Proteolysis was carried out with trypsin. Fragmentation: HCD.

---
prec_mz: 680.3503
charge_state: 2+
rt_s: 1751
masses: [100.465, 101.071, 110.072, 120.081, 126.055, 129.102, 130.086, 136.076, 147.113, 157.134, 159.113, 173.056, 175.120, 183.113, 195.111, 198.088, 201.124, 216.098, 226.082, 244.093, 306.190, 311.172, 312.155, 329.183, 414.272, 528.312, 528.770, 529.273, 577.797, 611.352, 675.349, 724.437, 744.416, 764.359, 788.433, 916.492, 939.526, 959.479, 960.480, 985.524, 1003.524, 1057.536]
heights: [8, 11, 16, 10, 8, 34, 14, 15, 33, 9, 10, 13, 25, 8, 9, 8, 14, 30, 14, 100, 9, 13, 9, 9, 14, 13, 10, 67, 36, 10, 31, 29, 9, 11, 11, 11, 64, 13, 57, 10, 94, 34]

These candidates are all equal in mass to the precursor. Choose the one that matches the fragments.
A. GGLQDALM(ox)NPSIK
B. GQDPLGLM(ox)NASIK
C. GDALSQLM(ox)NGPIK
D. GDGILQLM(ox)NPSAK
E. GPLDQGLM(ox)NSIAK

The answer is C, GDALSQLM(ox)NGPIK. Totals of matched b and y ions: 1 for A, 1 for B, 9 for C, 2 for D and 1 for E.

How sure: near certain, 99%
Ion assignments: 147.113 y1, 414.272 y4, 528.312 y5, 675.349 y6, 788.433 y7, 916.492 y8, 1003.524 y9, 173.056 b2, 244.093 b3, 129.102 y1-18, 130.086 y1-17, 611.352 y6-64, 724.437 y7-64, 939.526 y9-64, 226.082 b3-18, 216.098 a3, 183.113 LS-18 internal, 201.124 LS internal, 311.172 LSQ-18 internal, 329.183 LSQ internal, 101.071 immonium Q